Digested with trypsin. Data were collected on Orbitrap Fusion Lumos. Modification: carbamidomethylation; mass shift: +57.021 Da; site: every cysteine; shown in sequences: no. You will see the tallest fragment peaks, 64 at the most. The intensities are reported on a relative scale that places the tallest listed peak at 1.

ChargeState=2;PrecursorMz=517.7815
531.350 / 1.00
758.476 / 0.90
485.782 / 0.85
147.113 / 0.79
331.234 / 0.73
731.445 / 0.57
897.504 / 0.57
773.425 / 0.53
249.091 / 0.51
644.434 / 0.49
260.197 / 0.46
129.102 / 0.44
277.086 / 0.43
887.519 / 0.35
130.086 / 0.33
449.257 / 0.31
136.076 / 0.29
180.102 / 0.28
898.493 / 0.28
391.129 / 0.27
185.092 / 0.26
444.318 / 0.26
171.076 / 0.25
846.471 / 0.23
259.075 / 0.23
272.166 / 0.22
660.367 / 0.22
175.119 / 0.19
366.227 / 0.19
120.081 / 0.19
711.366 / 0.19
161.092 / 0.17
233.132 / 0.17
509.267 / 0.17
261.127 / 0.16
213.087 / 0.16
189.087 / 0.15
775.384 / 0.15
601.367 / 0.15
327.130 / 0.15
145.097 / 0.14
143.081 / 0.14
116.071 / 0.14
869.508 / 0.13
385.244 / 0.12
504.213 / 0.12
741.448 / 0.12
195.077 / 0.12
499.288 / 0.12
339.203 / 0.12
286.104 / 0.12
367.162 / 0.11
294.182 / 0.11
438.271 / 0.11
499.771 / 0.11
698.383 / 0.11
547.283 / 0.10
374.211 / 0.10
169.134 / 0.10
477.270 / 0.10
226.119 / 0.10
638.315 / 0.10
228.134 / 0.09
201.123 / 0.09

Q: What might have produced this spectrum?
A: M(+15.99)ENISIALK
How sure: very strong, 99%

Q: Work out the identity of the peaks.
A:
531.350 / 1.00 y(5)
758.476 / 0.90 y(7)
485.782 / 0.85 p-CH4SO++
147.113 / 0.79 y(1)
331.234 / 0.73 y(3)
731.445 / 0.57 ?
897.504 / 0.57 ?
773.425 / 0.53 ?
249.091 / 0.51 a(2)
644.434 / 0.49 y(6)
260.197 / 0.46 y(2)
129.102 / 0.44 y(1)-H2O
277.086 / 0.43 b(2)
887.519 / 0.35 y(8)
130.086 / 0.33 y(1)-NH3
449.257 / 0.31 ?
136.076 / 0.29 ?
180.102 / 0.28 ?
898.493 / 0.28 ?
391.129 / 0.27 b(3)
185.092 / 0.26 ?
444.318 / 0.26 y(4)
171.076 / 0.25 ?
846.471 / 0.23 ?
259.075 / 0.23 b(2)-H2O
272.166 / 0.22 ?
660.367 / 0.22 ?
175.119 / 0.19 ?
366.227 / 0.19 ?
120.081 / 0.19 ?
711.366 / 0.19 b(7)-CH4SO
161.092 / 0.17 ?
233.132 / 0.17 ?
509.267 / 0.17 p-NH3++
261.127 / 0.16 ?
213.087 / 0.16 b(2)-CH4SO
189.087 / 0.15 ?
775.384 / 0.15 ?
601.367 / 0.15 ?
327.130 / 0.15 b(3)-CH4SO
145.097 / 0.14 ?
143.081 / 0.14 ?
116.071 / 0.14 ?
869.508 / 0.13 y(8)-H2O
385.244 / 0.12 internal-ISIA
504.213 / 0.12 b(4)
741.448 / 0.12 y(7)-NH3
195.077 / 0.12 ?
499.288 / 0.12 ?
339.203 / 0.12 ?
286.104 / 0.12 ?
367.162 / 0.11 ?
294.182 / 0.11 ?
438.271 / 0.11 ?
499.771 / 0.11 ?
698.383 / 0.11 ?
547.283 / 0.10 ?
374.211 / 0.10 ?
169.134 / 0.10 ?
477.270 / 0.10 ?
226.119 / 0.10 ?
638.315 / 0.10 ?
228.134 / 0.09 internal-NI
201.123 / 0.09 internal-IS

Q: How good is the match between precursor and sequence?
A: The calculated value is m/z 517.7812, and the resulting error is +0.6 ppm.

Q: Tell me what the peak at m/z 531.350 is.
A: The peak at m/z 531.350 is assigned to y(5), which represents the last 5 residues (SIALK), charge 1+.

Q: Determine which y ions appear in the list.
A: y1, y2, y3, y4, y5, y6, y7 and y8.